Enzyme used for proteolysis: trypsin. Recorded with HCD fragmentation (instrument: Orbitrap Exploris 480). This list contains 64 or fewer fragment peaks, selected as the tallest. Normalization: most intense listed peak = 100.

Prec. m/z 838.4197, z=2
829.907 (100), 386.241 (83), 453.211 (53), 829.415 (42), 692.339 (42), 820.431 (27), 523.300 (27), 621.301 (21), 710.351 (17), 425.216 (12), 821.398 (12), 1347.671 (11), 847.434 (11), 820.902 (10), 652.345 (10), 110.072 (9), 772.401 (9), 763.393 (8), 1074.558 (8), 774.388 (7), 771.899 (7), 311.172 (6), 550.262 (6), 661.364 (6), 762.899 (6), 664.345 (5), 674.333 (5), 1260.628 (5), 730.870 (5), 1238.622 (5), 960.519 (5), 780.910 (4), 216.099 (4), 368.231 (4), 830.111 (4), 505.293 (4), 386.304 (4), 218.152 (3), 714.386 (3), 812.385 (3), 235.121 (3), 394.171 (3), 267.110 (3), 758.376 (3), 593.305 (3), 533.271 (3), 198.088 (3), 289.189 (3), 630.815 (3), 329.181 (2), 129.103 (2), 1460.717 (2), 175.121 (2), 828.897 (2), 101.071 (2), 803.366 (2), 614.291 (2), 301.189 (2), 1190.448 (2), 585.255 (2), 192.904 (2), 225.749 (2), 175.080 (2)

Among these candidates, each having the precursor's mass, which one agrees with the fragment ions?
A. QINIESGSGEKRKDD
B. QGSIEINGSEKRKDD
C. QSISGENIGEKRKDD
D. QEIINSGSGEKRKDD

Answer: C

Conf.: high
Peak identities: 101.071 a1, 198.088 b2-H2O, 216.099 b2, 301.189 a3, 311.172 b3-H2O, 329.181 b3, 533.271 y4, 585.255 b6-NH3, 593.305 y10-H2O++, 630.815 y11++, 661.364 y5, 674.333 y12++, 714.386 b13++, 730.870 y13++, 762.899 b14-H2O++, 763.393 b14-NH3++, 771.899 b14++, 772.401 y6-H2O, 774.388 y14++, 812.385 b8-NH3, 829.415 b8, 829.907 precursor-NH3++, 847.434 y7, 960.519 y8, 1074.558 y9, 1260.628 y11, 1347.671 y12, 1460.717 y13